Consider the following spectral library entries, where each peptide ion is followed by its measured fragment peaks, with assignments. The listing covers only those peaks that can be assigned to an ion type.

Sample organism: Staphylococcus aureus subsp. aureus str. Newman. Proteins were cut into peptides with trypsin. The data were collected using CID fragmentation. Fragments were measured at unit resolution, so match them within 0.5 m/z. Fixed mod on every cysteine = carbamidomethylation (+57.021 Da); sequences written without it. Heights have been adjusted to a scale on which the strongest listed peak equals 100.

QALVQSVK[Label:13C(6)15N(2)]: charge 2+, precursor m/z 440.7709
155.18	1	y1
296.25	2	b3-NH3
341.25	7	y3
395.25	8	b4-NH3
431.82	100	precursor-H2O^2
469.35	15	y4
523.35	2	b5-NH3
568.51	4	y5
681.51	3	y6
Estimated confidence: 0.99